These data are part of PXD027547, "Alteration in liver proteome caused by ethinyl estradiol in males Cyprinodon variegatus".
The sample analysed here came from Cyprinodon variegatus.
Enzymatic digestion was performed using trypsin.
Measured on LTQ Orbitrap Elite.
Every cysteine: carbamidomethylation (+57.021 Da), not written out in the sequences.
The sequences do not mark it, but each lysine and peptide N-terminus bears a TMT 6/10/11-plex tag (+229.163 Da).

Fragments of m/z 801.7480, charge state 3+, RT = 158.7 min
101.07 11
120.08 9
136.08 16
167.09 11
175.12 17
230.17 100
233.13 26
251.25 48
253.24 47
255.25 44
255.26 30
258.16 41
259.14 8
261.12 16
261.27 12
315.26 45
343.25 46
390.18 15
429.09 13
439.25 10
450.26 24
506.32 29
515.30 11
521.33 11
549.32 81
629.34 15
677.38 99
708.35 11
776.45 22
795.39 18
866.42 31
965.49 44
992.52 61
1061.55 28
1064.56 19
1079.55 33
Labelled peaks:
175.12,y1
708.35,y6
795.39,y7
866.42,y8
965.49,y9
1064.56,y10
450.26,b2
549.32,b3
677.38,b4
776.45,b5
992.52,b7
1079.55,b8
258.16,y2-H2O
259.14,y2-NH3
390.18,y3-NH3
1061.55,b8-H2O
521.33,a3
233.13,internal-PY-CO
261.12,internal-PY
101.07,imm(Q)
136.08,imm(Y)
230.17,intact tag
Peptide: YGVQVTDSPYVVASMGIMTR 0.99
Modified residues: only the fixed ones
Calculated mass: 2402.2177 Da
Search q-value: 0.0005
From protein: phosphoenolpyruvate carboxykinase (GTP) (A0A3Q2FEZ2)
Organism: Cyprinodon variegatus
Neutral mass: 2402.222 Da
Order not fixed by the main ion series: Y1-G2, T6-D7, P9-Y10, M15-T19